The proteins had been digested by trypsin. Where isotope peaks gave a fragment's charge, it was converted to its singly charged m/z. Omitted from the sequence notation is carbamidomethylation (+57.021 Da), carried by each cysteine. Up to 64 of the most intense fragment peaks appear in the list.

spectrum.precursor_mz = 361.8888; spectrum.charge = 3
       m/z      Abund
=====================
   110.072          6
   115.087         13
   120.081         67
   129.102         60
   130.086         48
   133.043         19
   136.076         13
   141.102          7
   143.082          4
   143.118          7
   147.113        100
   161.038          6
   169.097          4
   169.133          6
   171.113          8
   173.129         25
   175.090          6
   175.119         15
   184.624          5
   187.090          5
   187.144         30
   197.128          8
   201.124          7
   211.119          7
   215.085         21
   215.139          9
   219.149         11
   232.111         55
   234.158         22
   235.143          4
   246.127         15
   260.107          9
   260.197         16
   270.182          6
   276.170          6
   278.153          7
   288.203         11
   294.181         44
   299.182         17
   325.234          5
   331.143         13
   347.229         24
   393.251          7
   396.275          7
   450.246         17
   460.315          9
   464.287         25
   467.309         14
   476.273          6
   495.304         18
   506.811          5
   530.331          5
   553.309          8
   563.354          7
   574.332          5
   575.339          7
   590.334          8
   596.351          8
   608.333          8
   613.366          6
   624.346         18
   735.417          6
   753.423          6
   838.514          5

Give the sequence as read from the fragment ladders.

The precursor ion at m/z 361.8888 carries charge 3+, so its neutral mass is 1082.645 Da.

Take water plus a proton (19.018) as the start and read the y series from the C-terminus:
y1 147.113: +128.095 = K
y2 260.197: +113.084 = L/I
y3 347.229: +87.032 = S
y4 460.315: +113.086 = L/I
Last y -> MH+ (whole peptide): 623.34 = an unassigned stretch

The b series goes from the N-terminus, and its starting value is a proton (1.007):
b2 143.082: +142.075 = maybe A + A
b3 299.182: +156.100 = R
b5 495.304: +196.122 = a gap that may be P + V (this step gives no order)
b6 624.346: +129.042 = E

Putting the steps together: [142.075 Da]R[196.122 Da]ELSLK. This is not a full sequence. Any L could be I.

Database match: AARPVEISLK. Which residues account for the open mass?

AA weighs 142.074, for the gap of 142.075.
PV weighs 196.121, for the gap of 196.122.
The peptide's calculated mass is 1082.645 Da.

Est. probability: 99%
Peak assignments: 147.113 is y1; 129.102 is y1-H2O; 130.086 is y1-NH3; 347.229 is y3; 495.304 is b5; 624.346 is b6; 299.182 is b3; 260.197 is y2; 467.309 is a5; 115.087 is a2; 460.315 is y4; 596.351 is a6; 506.811 is y9++; 143.082 is b2